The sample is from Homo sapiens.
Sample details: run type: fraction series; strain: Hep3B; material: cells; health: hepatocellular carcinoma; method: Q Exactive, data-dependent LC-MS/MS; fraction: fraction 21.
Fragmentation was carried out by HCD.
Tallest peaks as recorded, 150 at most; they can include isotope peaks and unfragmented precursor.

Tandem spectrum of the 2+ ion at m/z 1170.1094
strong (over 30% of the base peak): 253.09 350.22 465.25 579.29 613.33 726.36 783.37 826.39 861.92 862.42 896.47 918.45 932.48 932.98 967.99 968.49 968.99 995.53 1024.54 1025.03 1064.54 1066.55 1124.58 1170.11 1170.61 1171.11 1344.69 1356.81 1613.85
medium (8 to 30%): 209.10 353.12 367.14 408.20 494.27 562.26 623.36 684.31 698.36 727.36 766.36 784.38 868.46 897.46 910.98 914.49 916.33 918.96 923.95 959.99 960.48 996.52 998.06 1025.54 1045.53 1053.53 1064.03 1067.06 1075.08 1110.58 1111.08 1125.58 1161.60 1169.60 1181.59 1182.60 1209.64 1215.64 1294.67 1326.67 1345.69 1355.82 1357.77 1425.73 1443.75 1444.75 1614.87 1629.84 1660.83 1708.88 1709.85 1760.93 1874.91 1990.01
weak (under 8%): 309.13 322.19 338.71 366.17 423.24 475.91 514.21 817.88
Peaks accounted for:
* 967.99 = b18 2+
* 968.49 = b18 2+ isotope
* 1170.61 = precursor 2+ isotope
* 350.22 = b3
* 726.36 = b6
* 1170.11 = precursor 2+
* 1171.11 = precursor 2+ 2nd isotope
* 1024.54 = b19 2+
* 613.33 = y6
* 896.47 = b8
* 783.37 = b7
* 995.53 = b9
* 968.99 = b18 2+ 2nd isotope
* 579.29 = b5
* 1613.85 = y16
* 465.25 = b4
* 1066.55 = b20-NH3 2+
* 1064.54 = y20 2+ isotope
* 932.48 = b17 2+
* 253.09 = int HD
* 1124.58 = b10
* 1344.69 = y13
* 897.46 = b8 isotope
* 1064.03 = y20 2+
* 698.36 = a6
* 1444.75 = y14 isotope
* 1111.08 = b21 2+ isotope
* 1709.85 = b16-NH3
* 1215.64 = y12
* 1760.93 = y17
* 1443.75 = y14
* 1708.88 = b16-H2O
* 367.14 = int HDN
* 727.36 = b6 isotope
* 914.49 = y9
* 1067.06 = b20-NH3 2+ isotope
* 1425.73 = b13
* 1990.01 = y19
* 868.46 = a8
* 1182.60 = b11 isotope
* 1045.53 = y10
* 1326.67 = y13-H2O
* 209.10 = int HA
* 1294.67 = b12
* 1161.60 = precursor-NH3 2+
* 562.26 = b5-NH3
* 766.36 = b7-NH3
* 1110.58 = b21 2+
* 1181.59 = b11
* 1345.69 = y13 isotope
* 1125.58 = b10 isotope
* 1075.08 = b20 2+
* 784.38 = b7 isotope
* 923.95 = b17-NH3 2+
* 514.21 = int HDNF
* 366.17 = int IHD
* 322.19 = int HAI
Possible identities:
  VIHDNFGIVEGLMTTVHAITAT 0.99
PTMs: none
Calculated monoisotopic mass: 2338.1991 Da
Bond coverage: 18 of 21
From protein: Glyceraldehyde-3-phosphate dehydrogenase (GAPDH, P04406)
Protein positions: 163-184
Protein's organism: Homo sapiens
Observed mass: 2338.204 Da
Residues whose order the peaks leave open: V1-I2, T14-V16